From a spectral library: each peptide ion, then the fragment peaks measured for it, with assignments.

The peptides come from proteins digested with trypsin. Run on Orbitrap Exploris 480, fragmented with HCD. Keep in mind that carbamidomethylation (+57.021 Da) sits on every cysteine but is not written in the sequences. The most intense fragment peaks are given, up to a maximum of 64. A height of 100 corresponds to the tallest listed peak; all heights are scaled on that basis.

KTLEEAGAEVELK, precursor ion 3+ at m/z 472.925
1) 110.071 <23.10>
2) 115.086 <8.95>
3) 120.080 <68.51>
4) 127.086 <10.99>
5) 129.065 <19.56>
6) 129.101 <100.00> = y1-H2O
7) 130.050 <8.29>
8) 130.086 <20.48> = y1-NH3
9) 131.080 <8.50>
10) 136.075 <49.90>
11) 143.117 <13.45>
12) 147.112 <39.77> = y1
13) 155.081 <13.27>
14) 157.133 <18.14>
15) 159.076 <13.56>
16) 171.112 <7.76>
17) 172.106 <9.23>
18) 173.091 <7.12>
19) 173.128 <16.38>
20) 175.118 <20.56>
21) 182.079 <9.70>
22) 183.112 <10.74>
23) 185.128 <8.64>
24) 185.164 <14.53>
25) 186.122 <12.12>
26) 187.107 <10.26>
27) 187.143 <8.19>
28) 191.117 <9.77>
29) 197.127 <13.29>
30) 199.180 <20.54>
31) 200.102 <7.38>
32) 200.138 <11.50>
33) 201.122 <31.42>
34) 204.133 <17.91>
35) 215.138 <11.84>
36) 218.149 <8.35>
37) 226.118 <7.22>
38) 227.174 <10.03>
39) 228.133 <14.84> = b4-NH3 2+
40) 229.117 <35.55>
41) 243.131 <7.15>
42) 244.164 <12.10>
43) 246.144 <8.41>
44) 260.195 <22.42> = y2
45) 319.154 <7.70>
46) 371.232 <7.71> = y3-H2O
47) 434.185 <7.60>
48) 456.297 <7.09>
49) 475.259 <13.62>
50) 488.309 <14.16> = y4
51) 527.331 <14.20>
52) 553.748 <8.44>
53) 599.330 <11.08> = y5-H2O
54) 601.312 <17.90> = b5
55) 612.381 <20.08>
56) 617.350 <16.52> = y5
57) 655.386 <11.74>
58) 717.410 <8.49>
59) 718.386 <7.80>
60) 719.384 <11.07>
61) 729.375 <8.96> = b7
62) 745.398 <16.37> = y7
63) 746.412 <7.76>
64) 969.432 <8.20>
Conf.: 99%

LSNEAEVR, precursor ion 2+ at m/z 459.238
1) 110.071 <29.65>
2) 112.086 <13.50> = immonium R-NH3
3) 115.087 <13.76>
4) 116.070 <9.54>
5) 120.080 <7.34>
6) 122.081 <44.29>
7) 129.065 <9.13>
8) 129.102 <100.00>
9) 130.065 <9.38>
10) 130.086 <22.69>
11) 136.075 <42.82>
12) 143.118 <18.97>
13) 147.113 <46.89>
14) 149.045 <11.62>
15) 157.133 <18.55>
16) 158.092 <18.67> = y1-NH3
17) 159.076 <11.83>
18) 159.091 <25.83>
19) 167.055 <9.90>
20) 169.097 <9.85>
21) 171.112 <11.64>
22) 173.091 <11.04>
23) 173.128 <17.43> = a2
24) 175.119 <90.64> = y1
25) 178.052 <15.50>
26) 183.112 <13.97> = b2-H2O
27) 183.149 <7.48>
28) 185.128 <10.33>
29) 185.165 <11.35>
30) 187.107 <7.82>
31) 197.128 <7.51>
32) 199.107 <9.89>
33) 200.103 <16.38>
34) 200.139 <8.88>
35) 201.087 <8.10>
36) 201.123 <25.71> = b2
37) 214.119 <8.70>
38) 215.139 <7.43>
39) 218.150 <10.69>
40) 225.042 <15.32>
41) 229.127 <7.60> = y4-NH3 2+
42) 239.093 <16.24>
43) 257.126 <8.88>
44) 258.144 <8.98>
45) 260.197 <26.89>
46) 274.187 <14.56> = y2
47) 275.206 <9.26>
48) 299.060 <10.78>
49) 299.137 <21.10>
50) 403.227 <7.26> = y3
51) 442.240 <9.39>
52) 449.745 <25.45>
53) 474.263 <15.17> = y4
54) 487.262 <15.51>
55) 505.268 <8.18>
56) 600.338 <8.08>
57) 603.305 <9.69> = y5
58) 634.311 <12.39>
59) 713.404 <7.92>
60) 717.352 <23.16> = y6
61) 734.403 <8.10>
62) 747.396 <7.84>
63) 759.401 <9.75>
64) 804.384 <34.70> = y7
Conf.: 99%